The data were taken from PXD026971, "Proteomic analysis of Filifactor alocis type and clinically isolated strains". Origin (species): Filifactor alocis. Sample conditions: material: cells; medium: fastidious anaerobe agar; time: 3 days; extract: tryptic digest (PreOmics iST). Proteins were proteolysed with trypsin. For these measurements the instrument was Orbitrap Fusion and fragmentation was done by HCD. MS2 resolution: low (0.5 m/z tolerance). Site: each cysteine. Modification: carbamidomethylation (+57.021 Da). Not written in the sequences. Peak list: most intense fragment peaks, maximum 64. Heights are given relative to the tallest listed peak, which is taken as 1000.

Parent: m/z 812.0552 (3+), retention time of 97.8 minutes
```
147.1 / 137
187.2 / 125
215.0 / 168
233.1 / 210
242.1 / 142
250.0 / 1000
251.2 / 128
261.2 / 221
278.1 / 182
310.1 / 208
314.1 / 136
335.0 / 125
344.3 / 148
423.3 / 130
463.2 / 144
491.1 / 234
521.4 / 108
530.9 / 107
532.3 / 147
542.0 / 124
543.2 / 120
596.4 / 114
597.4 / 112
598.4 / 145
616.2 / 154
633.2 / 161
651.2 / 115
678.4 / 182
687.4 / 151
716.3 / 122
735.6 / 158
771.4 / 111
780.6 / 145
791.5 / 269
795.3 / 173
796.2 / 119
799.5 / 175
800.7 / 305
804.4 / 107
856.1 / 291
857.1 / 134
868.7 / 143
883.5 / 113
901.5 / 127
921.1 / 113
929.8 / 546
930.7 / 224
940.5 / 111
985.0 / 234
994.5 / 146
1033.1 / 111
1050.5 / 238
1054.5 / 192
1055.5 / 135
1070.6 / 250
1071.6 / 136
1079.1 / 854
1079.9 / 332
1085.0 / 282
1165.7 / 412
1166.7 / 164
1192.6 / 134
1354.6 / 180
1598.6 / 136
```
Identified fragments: [(147.1, "y_1"), (310.1, "y_2"), (423.3, "y_3"), (940.5, "y_7"), (1054.5, "y_8"), (596.4, "y_9 2+"), (1354.6, "y_10"), (735.6, "y_11 2+"), (799.5, "y_12 2+"), (856.1, "y_13 2+"), (929.8, "y_14 2+"), (1050.5, "y_16 2+"), (1079.1, "y_17 2+"), (278.1, "b_2"), (335.0, "b_3"), (250.0, "a_2"), (1055.5, "y_8 isotope")]
Likeliest peptide: NYGNQFIQDYHNFLEQLYK
Estimated probability: 99%
Modified residues: none; Elemental formula: C113H156N28O33; Calculated mass: 2433.1390 Da; Error: +2.0 ppm; Bonds covered: 13 of 18; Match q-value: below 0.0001; Source protein: Peptidase, M20/M25/M40 family (HMPREF0389_01356, D6GTB8); Protein's organism: Filifactor alocis; Measured neutral mass: 2433.144 Da; Residues the ladder does not order: N1-Y2, N4-Q5, F13-Q16